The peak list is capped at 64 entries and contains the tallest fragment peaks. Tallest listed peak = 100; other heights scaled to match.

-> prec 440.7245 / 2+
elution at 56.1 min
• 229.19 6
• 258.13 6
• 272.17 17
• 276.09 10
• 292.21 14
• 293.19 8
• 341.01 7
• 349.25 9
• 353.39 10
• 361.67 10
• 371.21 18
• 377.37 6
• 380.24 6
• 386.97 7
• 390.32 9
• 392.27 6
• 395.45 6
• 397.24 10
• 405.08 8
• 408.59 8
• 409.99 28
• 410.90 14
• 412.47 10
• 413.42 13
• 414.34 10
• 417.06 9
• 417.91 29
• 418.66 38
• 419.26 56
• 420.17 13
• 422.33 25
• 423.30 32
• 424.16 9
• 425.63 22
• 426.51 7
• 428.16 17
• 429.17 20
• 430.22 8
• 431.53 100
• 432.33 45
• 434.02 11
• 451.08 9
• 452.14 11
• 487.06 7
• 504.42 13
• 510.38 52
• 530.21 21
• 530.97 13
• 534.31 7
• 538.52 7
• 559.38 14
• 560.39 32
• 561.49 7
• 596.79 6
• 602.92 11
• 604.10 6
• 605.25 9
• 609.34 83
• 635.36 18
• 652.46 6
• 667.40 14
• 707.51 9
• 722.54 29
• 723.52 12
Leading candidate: (carb)-DIVYAEK
Posterior probability: 85%
Mods: carbamylation on the N-terminus | Formula: C39H61N9O14 | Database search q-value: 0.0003 | Measured neutral mass: 879.434 Da
What each peak is:
| m/z | ion |
|---|---|
| 258.13 | y2-H2O |
| 272.17 | b2 |
| 276.09 | y2 |
| 371.21 | b3 |
| 431.53 | prec-H2O(2+) |
| 510.38 | y4 |
| 534.31 | b4 |
| 605.25 | b5 |
| 609.34 | y5 |
| 722.54 | y6 |
| 723.52 | y6 13C |

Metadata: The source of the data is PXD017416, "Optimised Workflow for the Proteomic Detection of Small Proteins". Sampled organism(s): Bacillus subtilis subsp. subtilis str. 168. Conditions of this sample: strain: 168 trp+; material: cells; extract: Lys-C digest; method: LTQ Orbitrap Elite, CID. How were the ions fragmented? By CID. MS2 resolution: low (0.5 m/z tolerance).